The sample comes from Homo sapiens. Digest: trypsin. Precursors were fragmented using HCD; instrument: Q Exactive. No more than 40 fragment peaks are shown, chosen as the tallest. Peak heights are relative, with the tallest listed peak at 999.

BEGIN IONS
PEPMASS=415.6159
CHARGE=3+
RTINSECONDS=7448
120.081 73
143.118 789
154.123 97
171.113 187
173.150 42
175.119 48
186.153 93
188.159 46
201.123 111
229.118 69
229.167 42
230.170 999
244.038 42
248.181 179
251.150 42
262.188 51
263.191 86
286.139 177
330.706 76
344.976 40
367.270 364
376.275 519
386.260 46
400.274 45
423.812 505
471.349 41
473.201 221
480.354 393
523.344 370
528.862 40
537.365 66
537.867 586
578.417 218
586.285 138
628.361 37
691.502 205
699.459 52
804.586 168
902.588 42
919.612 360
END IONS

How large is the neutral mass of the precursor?
A neutral mass of 1243.826 Da follows from (m/z − 1.00728) × 3.

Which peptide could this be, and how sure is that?
- GIDLLK[TMT6plex]K[TMT6plex]	0.85
- GLDLLK[TMT6plex]K[TMT6plex]	0.10
These differ only by I and L, which have the same mass.

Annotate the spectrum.
a2 (143.12) | b2 (171.11) | ID-CO internal (201.12) | ID internal (229.12) | whole tag (230.17) | b3 (286.14) | y2^2 (367.27) | y1 (376.28) | y3^2 (423.81) | LK[TMT6plex] internal (471.35) | y4^2 (480.35) | y5-H2O^2 (528.86) | y5^2 (537.87) | DLLK[TMT6plex] internal (699.46)

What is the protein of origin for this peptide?
Matrin-3 (MATR3, P43243), residues 583 to 589 (other genes whose proteins hold it: 1).

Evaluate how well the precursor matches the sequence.
From the calculated m/z, 415.6163, an error of -0.9 ppm follows.